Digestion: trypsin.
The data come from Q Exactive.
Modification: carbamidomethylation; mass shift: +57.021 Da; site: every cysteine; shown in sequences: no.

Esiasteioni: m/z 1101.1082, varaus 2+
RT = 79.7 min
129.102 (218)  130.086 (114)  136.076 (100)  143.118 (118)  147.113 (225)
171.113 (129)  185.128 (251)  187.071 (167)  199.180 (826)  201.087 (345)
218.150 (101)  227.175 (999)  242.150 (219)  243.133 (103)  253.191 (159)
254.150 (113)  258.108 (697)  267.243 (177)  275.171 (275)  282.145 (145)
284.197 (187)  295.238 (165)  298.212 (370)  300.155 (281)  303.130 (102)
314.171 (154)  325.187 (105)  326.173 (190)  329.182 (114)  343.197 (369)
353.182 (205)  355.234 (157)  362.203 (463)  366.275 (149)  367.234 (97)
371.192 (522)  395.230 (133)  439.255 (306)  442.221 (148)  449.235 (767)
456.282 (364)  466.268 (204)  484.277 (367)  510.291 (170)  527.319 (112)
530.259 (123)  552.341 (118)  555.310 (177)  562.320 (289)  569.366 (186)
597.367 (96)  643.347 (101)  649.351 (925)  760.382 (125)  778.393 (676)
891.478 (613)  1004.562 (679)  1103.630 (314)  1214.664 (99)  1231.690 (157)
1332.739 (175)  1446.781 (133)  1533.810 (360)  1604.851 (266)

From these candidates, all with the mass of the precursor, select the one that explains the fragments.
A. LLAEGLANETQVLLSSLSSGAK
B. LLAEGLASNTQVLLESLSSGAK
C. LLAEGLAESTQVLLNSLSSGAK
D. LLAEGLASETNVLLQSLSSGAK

B
Count of matched b and y ions: 13 for A, 19 for B, 13 for C and 14 for D.

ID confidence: very strong
Annotation: y(1) (147.11), y(2) (218.15), y(3) (275.17), y(4) (362.20), y(5) (449.24), y(6) (562.32), y(7) (649.35), y(8) (778.39), y(9) (891.48), y(10) (1004.56), y(11) (1103.63), y(12) (1231.69), y(13) (1332.74), y(14) (1446.78), y(15) (1533.81), y(16) (1604.85), b(2) (227.18), b(3) (298.21), b(5) (484.28), y(1)-H2O (129.10), y(1)-NH3 (130.09), y(8)-H2O (760.38), y(12)-NH3 (1214.66), b(5)-H2O (466.27), a(2) (199.18), a(5) (456.28), int. GL-CO (143.12), int. GL (171.11), int. LA (185.13), int. EG (187.07), int. AE (201.09), int. GLA (242.15), int. LE (243.13), int. AEG (258.11), int. EGL-H2O (282.15), int. EGL (300.16), int. SNT (303.13), int. LAE (314.17), int. TQV (329.18), int. LAEG (371.19)